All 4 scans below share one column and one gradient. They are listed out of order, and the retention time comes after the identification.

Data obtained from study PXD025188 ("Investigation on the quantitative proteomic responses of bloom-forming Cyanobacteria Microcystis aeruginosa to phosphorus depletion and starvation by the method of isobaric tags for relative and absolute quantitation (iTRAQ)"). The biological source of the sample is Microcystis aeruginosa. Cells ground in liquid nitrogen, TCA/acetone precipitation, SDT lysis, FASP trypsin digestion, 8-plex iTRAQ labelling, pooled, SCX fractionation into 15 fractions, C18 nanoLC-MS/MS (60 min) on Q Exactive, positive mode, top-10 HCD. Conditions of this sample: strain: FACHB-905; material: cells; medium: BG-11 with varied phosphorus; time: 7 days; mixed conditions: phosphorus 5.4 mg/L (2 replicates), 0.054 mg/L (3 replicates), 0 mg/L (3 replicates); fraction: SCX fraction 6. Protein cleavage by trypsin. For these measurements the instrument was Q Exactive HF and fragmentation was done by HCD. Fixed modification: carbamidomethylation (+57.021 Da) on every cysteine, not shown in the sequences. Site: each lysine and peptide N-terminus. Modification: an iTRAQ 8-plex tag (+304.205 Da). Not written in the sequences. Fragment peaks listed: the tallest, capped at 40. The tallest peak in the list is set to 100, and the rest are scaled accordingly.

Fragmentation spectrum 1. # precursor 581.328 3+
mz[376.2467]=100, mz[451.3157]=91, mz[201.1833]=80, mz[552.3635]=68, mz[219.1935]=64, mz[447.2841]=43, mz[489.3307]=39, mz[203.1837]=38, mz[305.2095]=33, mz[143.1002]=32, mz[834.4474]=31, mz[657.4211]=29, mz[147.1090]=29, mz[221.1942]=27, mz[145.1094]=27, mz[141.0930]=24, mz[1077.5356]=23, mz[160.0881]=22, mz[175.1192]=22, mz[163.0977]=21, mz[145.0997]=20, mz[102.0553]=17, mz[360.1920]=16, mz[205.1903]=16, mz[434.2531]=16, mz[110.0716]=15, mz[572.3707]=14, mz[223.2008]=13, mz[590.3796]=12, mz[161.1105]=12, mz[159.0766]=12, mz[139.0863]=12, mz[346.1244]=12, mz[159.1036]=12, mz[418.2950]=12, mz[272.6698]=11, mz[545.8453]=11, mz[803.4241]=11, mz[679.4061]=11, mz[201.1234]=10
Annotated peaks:
451.3157  y_1 +K
552.3635  y_2 +T
376.2467  b_1 +A
489.3307  b_2 +L
590.3796  b_3 +T
834.4474  b_5 +EN[Deamidated]
1077.5356  b_8 +AGD
572.3707  b_3-H2O
346.1244  int. TEN[Deamidated]
102.0553  imm E
305.2095  intact tag
Candidate peptides:
1. ALTEN[Deamidated]AGDITK: 0.98
Recorded at 23.1 min

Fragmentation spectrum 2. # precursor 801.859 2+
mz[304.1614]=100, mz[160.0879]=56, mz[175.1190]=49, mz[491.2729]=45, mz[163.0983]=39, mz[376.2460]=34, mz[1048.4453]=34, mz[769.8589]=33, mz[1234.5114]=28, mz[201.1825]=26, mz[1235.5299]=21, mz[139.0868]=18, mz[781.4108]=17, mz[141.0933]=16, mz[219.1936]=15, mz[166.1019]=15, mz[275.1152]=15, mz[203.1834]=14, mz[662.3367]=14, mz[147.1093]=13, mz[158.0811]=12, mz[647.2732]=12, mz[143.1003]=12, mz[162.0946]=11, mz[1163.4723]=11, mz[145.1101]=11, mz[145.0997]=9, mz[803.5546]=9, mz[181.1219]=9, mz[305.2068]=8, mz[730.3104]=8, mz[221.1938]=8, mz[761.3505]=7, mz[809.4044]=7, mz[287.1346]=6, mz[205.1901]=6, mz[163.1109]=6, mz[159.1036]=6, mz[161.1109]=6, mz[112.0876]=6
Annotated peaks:
175.1190  y_1 +R
304.1614  y_2 +E
647.2732  y_6
376.2460  b_1 +A
491.2729  b_2 +N[Deamidated]
662.3367  b_4 +GN
809.4044  b_5 +F
287.1346  y_2-NH3
730.3104  y_7-CH4SO
781.4108  a_5
769.8589  prec-CH4SO++
112.0876  imm R-NH3
Candidate peptides:
1. AN[Deamidated]GNFM[Oxidation]GGNDER: 0.99
Recorded at 14.9 min

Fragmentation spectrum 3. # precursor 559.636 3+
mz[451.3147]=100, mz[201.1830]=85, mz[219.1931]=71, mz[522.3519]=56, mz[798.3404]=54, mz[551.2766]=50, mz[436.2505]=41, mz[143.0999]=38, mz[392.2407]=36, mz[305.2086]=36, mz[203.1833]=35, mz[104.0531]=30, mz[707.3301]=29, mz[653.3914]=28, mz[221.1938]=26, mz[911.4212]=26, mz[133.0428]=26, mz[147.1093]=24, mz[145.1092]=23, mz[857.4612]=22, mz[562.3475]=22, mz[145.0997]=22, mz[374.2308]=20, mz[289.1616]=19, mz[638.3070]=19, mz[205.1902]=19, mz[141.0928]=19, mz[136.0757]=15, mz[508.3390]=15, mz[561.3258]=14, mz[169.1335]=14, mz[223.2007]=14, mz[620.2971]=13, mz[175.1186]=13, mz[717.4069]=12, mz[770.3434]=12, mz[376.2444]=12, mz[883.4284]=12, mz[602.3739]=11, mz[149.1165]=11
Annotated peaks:
451.3147  y_1 +K
522.3519  y_2 +A
653.3914  y_3 +M
436.2505  b_1 +M
551.2766  b_2 +N[Deamidated]
638.3070  b_3 +S
798.3404  b_4 +C
911.4212  b_5 +I
620.2971  b_3-H2O
770.3434  a_4
883.4284  a_5
104.0531  imm M
133.0428  imm C(cam)
305.2086  intact tag
Candidate peptides:
1. MN[Deamidated]SCILMAK: 0.99
Recorded at 26.9 min

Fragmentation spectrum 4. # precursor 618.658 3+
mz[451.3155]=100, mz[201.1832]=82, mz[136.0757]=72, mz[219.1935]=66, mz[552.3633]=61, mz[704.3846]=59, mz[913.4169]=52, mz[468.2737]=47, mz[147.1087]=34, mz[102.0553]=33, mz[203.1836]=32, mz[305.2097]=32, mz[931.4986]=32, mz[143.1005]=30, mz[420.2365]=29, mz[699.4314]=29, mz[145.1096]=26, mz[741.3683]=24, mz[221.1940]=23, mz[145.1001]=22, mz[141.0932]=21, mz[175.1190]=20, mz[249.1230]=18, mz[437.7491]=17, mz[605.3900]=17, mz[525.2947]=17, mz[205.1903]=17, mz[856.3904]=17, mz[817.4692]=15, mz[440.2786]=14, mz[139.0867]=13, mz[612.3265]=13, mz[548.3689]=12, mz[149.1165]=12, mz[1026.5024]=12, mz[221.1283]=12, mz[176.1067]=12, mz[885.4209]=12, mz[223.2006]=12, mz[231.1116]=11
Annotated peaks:
451.3155  y_1 +K
552.3633  y_2 +T
699.4314  y_3 +F
468.2737  b_1 +Y
525.2947  b_2 +G
612.3265  b_3 +S
741.3683  b_4 +E
856.3904  b_5 +N[Deamidated]
913.4169  b_6 +G
1026.5024  b_7 +L
440.2786  a_1
885.4209  a_6
102.0553  imm E
136.0757  imm Y
305.2097  intact tag
Candidate peptides:
1. YGSEN[Deamidated]GLEFTK: 0.99
Recorded at 25.4 min